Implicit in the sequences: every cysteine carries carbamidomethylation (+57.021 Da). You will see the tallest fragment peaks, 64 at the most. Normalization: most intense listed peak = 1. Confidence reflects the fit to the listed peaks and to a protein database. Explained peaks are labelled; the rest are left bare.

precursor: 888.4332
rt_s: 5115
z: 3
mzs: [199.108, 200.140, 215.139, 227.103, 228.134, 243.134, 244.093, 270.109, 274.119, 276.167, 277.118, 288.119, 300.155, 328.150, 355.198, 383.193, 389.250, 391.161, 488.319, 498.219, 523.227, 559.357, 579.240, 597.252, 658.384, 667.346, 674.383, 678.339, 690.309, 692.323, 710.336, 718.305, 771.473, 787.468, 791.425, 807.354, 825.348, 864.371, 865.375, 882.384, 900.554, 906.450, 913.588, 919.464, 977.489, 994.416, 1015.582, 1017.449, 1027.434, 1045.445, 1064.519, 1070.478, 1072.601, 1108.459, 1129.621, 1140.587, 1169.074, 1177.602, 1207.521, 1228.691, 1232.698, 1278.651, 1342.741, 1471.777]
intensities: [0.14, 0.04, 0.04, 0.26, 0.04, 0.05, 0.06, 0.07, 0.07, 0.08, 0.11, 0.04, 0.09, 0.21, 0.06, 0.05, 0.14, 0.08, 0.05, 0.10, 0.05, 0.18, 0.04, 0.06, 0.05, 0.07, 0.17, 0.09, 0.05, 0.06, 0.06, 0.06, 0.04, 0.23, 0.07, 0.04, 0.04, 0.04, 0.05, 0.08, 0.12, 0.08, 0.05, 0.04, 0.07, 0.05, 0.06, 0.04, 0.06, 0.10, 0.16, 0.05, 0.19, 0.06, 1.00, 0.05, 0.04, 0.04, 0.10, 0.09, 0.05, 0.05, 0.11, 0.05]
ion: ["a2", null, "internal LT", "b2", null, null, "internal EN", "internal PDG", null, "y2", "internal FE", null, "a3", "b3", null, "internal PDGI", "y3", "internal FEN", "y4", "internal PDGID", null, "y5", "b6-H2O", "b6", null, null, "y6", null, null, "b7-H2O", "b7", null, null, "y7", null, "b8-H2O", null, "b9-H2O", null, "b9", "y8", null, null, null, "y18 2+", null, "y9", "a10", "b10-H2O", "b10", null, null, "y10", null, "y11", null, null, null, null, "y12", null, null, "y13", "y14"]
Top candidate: [Delta:H(2)C(2)]-EATPDGIDGYFENVGGDILDAVLTR
Probability correct: 85%
Runners-up: other 15%
Calculated mass: 2662.2762 Da
Mass error: +0.6 ppm
Share of listed intensity explained: 72%
Protein match: NADP-dependent oxidoreductase (H16_A1533, Q0KBF6)
Position in protein: 214-238
Taxon: Cupriavidus necator
Observed mass: 2662.278 Da
Order taken from the database: E1-A2, P4-G6, D8-G9, T24-R25

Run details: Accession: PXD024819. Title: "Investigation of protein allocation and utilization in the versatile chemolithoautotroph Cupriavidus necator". Biological source: Cupriavidus necator H16. Experimental condition: strain: H16 (DSM 428); genome: GCA_000009285.2; material: whole cells; setting: chemostat steady state; medium: minimal medium, ammonium limitation (fructose carbon source); dilution rate: 0.20 per hour. Digestion was done with trypsin. Mass spectrometer: Q Exactive HF. Fragmentation method: HCD.